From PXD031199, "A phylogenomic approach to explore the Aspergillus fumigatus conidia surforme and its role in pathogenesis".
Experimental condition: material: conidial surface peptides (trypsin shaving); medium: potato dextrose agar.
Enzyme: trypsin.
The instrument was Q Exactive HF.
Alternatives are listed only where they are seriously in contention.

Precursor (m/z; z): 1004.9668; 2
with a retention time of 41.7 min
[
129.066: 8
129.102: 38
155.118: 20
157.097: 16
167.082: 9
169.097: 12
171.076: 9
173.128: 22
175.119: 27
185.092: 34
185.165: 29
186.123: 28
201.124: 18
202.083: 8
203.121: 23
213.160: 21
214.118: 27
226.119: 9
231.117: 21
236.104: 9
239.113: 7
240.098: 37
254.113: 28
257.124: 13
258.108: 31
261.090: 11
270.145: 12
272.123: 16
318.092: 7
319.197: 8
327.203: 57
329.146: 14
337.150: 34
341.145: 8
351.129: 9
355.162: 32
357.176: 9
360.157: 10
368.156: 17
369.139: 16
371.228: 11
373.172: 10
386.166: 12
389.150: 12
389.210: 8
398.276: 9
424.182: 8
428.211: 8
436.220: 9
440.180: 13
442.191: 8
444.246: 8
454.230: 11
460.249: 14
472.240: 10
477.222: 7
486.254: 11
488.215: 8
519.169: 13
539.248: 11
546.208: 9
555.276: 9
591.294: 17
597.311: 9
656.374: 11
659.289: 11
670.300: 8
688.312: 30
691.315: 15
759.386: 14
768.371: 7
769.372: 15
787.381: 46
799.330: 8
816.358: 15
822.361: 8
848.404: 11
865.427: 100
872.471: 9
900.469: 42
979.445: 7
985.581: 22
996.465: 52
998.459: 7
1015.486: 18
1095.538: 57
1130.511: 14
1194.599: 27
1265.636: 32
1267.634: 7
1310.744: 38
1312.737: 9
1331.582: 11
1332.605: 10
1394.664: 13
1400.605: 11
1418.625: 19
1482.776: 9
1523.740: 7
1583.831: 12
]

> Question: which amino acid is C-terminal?
It is threonine (T).

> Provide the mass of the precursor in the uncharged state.
2007.919 Da, obtained as 2 × (m/z − 1.00728).

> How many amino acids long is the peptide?
It has 19 residues.

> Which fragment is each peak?
591.294	y6
371.228	b3
486.254	b4
688.312	b6
787.381	b7
900.469	b8
1015.486	b9
1130.511	b10
1331.582	b12
1418.625	b13
201.124	y2-H2O
555.276	b5-H2O
670.300	b6-H2O
769.372	b7-H2O
998.459	b9-NH3
1400.605	b13-H2O
759.386	a7
872.471	a8

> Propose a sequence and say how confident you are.
KLEDSDVIDDSNSPSSTVT
Probability: 99%

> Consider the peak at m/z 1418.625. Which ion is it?
Identity of m/z 1418.625: b13 - the first 13 residues (KLEDSDVIDDSNS), charge 1+.

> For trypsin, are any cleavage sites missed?
1, on the C-terminal side of K1.